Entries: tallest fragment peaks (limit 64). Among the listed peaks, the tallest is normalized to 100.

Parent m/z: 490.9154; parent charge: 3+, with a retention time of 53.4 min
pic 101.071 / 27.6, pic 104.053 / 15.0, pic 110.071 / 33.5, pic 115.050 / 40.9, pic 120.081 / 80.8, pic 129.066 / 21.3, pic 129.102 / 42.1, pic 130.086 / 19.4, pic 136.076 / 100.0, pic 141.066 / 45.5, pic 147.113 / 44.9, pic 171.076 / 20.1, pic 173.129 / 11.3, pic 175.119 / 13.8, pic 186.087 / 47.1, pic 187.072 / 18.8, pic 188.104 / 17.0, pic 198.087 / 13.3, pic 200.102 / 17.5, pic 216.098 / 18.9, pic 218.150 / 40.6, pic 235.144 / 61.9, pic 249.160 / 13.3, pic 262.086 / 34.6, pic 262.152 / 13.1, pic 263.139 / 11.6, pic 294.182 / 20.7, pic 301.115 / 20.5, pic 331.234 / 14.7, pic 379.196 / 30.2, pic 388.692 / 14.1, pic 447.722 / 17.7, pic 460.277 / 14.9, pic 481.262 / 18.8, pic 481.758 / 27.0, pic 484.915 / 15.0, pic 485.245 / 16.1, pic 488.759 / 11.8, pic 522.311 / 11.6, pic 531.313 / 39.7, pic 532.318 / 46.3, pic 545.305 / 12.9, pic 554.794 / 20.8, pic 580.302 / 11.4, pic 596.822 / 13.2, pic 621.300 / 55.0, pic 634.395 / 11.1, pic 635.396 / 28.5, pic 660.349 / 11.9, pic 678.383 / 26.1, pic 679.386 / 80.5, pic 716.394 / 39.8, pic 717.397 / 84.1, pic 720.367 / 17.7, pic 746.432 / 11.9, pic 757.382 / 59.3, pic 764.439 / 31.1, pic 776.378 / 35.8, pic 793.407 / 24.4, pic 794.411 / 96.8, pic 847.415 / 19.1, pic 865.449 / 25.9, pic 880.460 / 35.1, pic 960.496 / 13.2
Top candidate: QSFTLHPDQELR (99%)
Elemental formula: C64H99N19O21 | Explained intensity: 21% | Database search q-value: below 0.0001 | Order taken from the database: Q1-S2, T4-L5, P7-D8, Q9-L11
Ion assignments:
ion	m/z
a1	101.071
imm(H)	110.071
imm(F)	120.081
y1	175.119
a2	188.104
b2-H2O	198.087
b2	216.098
y6++	379.196
y7++	447.722
precursor-H2O+++	484.915
precursor-NH3+++	485.245
y4	545.305
y9++	554.794
y6	757.382
b7-H2O	793.407
Further peaks fit a co-eluting peptide: GGADFAEIAK [z=2] - b2 115.050, y1 147.113, b3 186.087, y2 218.150, b4 301.115, y3 331.234, y4 460.277, y5 531.313, y6 678.383

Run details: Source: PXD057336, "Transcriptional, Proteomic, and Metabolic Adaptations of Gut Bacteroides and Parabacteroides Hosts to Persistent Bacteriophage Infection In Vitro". enzyme=trypsin. Instrument and fragmentation method: Orbitrap Exploris 480, HCD.